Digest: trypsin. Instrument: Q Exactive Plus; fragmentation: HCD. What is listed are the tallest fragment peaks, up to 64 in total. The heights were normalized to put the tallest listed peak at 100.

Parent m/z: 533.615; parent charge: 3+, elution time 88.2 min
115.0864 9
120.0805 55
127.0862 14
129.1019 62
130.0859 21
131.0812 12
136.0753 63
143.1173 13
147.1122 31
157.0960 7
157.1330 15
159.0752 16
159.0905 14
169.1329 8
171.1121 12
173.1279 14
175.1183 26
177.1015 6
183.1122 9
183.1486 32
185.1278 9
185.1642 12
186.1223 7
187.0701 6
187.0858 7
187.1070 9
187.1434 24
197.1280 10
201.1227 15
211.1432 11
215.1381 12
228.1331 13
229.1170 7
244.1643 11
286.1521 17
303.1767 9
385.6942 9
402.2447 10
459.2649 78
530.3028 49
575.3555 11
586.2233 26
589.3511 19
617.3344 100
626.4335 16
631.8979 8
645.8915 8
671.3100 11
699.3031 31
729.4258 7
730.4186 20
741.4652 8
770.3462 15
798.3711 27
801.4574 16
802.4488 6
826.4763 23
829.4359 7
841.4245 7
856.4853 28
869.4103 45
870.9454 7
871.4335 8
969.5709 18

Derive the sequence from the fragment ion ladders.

Neutral precursor mass: 1597.823 Da, from m/z 533.615 at charge 3+.

y ladder, starting at 19.018 for water plus a proton, read from the C-terminus:
y1 175.1183: +156.1005 = R
y2 303.1767: +128.0584 = Q
y3 402.2447: +99.0680 = V
y4 459.2649: +57.0202 = G
y5 530.3028: +71.0379 = A
y6 617.3344: +87.0316 = S
y7 730.4186: +113.0842 = L/I
y8 801.4574: +71.0388 = A
Remainder from the last y ion to MH+: 797.37 = a gap, left open

Here is the b series, read from the N-terminus and starting from a proton (1.007):
b? 586.2233: +585.2160 = a gap, left open
b? 699.3031: +113.0798 = L/I
b? 798.3711: +99.0680 = V
b? 869.4103: +71.0392 = A

Putting the steps together: {585.2160}LVALSAGVQR. This is not a full sequence. Leu and Ile weigh the same, so both are written L.

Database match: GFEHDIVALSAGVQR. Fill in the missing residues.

Gap 585.2160 -> GFEHD (585.218)
Peptide mass: 1597.821 Da (calculated).

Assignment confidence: 99%
Fragment assignments: 120.0805: immonium F, 129.1019: internal-GV-CO, 131.0812: internal-SA-CO, 143.1173: internal-VA-CO, 157.0960: internal-GV, 157.1330: internal-AL-CO, 159.0752: internal-SA, 171.1121: internal-VA, 173.1279: internal-LS-CO, 175.1183: y1, 177.1015: a2, 183.1122: internal-LS-H2O, 185.1278: internal-AL, 187.0858: b2-H2O, 201.1227: internal-LS, 228.1331: internal-VQ, 229.1170: internal-DI, 286.1521: y2-NH3, 303.1767: y2, 402.2447: y3, 459.2649: y4, 530.3028: y5, 586.2233: b5, 617.3344: y6, 671.3100: a6, 699.3031: b6, 730.4186: y7, 798.3711: b7, 801.4574: y8, 869.4103: b8